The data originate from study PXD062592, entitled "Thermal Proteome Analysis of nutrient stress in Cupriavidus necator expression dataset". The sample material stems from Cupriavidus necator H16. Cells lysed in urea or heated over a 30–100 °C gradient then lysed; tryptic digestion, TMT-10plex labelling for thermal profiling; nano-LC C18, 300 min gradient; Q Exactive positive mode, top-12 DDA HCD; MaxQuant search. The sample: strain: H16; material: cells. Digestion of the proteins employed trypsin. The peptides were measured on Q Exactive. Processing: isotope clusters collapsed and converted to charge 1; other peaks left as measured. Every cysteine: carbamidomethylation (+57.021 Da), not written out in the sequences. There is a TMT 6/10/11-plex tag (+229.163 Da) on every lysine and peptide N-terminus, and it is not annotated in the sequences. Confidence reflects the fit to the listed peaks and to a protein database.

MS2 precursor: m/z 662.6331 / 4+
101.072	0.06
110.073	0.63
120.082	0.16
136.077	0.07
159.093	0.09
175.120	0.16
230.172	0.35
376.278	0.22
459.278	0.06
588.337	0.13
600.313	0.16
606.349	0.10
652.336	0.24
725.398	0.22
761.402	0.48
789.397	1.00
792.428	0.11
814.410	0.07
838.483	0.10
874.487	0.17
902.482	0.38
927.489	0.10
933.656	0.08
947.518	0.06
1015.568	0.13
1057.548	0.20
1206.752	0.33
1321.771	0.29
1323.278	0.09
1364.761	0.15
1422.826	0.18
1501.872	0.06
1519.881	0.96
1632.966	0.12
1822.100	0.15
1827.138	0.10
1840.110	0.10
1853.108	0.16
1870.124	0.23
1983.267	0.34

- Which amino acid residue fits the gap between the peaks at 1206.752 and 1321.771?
  The interval measures 115.019 and matches aspartate (D), residue mass 115.027.

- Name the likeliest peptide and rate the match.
  M(ox)FQHILLPTDGSELSKK
Confidence: 99%

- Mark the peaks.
  101.07 [Imm-Q] | 110.07 [Imm-H] | 120.08 [Imm-F] | 230.17 [intact tag] | 376.28 [y1] | 588.34 [b3-CH4SO] | 652.34 [b3] | 725.40 [b4-CH4SO] | 761.40 [a4] | 789.40 [b4] | 838.48 [b5-CH4SO] | 874.49 [a5] | 902.48 [b5] | 933.66 [y4] | 1015.57 [b6] | 1206.75 [y7] | 1321.77 [y8] | 1422.83 [y9] | 1501.87 [y10-H2O] | 1519.88 [y10] | 1632.97 [y11]

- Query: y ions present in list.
  y1, y4, y7, y8, y9, y10 and y11.

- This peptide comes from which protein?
  Universal stress protein (H16_A2220, Q0K9K4), residues 1 to 17.

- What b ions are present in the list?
  b3, b4, b5 and b6.

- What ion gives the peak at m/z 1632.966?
  m/z 1632.966 is identified as y11, representing the last 11 residues (LPTDGSELSKK), charge 1+.